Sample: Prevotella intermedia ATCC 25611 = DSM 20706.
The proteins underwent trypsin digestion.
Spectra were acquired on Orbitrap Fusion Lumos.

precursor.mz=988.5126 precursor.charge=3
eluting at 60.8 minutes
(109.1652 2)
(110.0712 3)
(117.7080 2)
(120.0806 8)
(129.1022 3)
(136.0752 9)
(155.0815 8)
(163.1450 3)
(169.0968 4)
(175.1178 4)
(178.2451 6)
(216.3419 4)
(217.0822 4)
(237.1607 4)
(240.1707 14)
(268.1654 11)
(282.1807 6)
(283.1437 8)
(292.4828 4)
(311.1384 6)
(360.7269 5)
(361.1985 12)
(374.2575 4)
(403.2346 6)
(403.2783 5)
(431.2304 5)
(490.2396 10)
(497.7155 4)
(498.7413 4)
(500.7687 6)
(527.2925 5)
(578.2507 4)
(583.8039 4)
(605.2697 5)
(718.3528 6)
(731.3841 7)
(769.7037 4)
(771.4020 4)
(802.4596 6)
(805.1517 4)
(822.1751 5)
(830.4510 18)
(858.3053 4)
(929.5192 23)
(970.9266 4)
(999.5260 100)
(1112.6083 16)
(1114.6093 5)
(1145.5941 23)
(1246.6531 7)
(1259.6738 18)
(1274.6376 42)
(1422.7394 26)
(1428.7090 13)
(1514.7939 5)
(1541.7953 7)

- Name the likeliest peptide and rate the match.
  RLQEGFVVTDEPGIYFIPALIDEWR
Chance of being right: 99%

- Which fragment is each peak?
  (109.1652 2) [n/a]
(110.0712 3) [n/a]
(117.7080 2) [n/a]
(120.0806 8) [imm F]
(129.1022 3) [n/a]
(136.0752 9) [imm Y]
(155.0815 8) [PG internal]
(163.1450 3) [n/a]
(169.0968 4) [PA internal]
(175.1178 4) [y1]
(178.2451 6) [n/a]
(216.3419 4) [n/a]
(217.0822 4) [TD internal]
(237.1607 4) [n/a]
(240.1707 14) [n/a]
(268.1654 11) [PGI internal]
(282.1807 6) [IPA internal]
(283.1437 8) [YF-CO internal]
(292.4828 4) [n/a]
(311.1384 6) [YF internal]
(360.7269 5) [n/a]
(361.1985 12) [y2]
(374.2575 4) [n/a]
(403.2346 6) [GFVV internal]
(403.2783 5) [n/a]
(431.2304 5) [PGIY internal]
(490.2396 10) [y3]
(497.7155 4) [n/a]
(498.7413 4) [n/a]
(500.7687 6) [n/a]
(527.2925 5) [b4]
(578.2507 4) [n/a]
(583.8039 4) [n/a]
(605.2697 5) [y4]
(718.3528 6) [y5]
(731.3841 7) [b6]
(769.7037 4) [n/a]
(771.4020 4) [b14^2]
(802.4596 6) [a7]
(805.1517 4) [n/a]
(822.1751 5) [n/a]
(830.4510 18) [b7]
(858.3053 4) [n/a]
(929.5192 23) [b8]
(970.9266 4) [n/a]
(999.5260 100) [y8]
(1112.6083 16) [y9]
(1114.6093 5) [n/a]
(1145.5941 23) [b10]
(1246.6531 7) [n/a]
(1259.6738 18) [y10]
(1274.6376 42) [b11]
(1422.7394 26) [y11]
(1428.7090 13) [b13]
(1514.7939 5) [n/a]
(1541.7953 7) [b14]

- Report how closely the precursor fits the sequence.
  Calculated m/z: 988.5149; error: -2.3 ppm.

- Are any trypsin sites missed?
  1, namely after R1.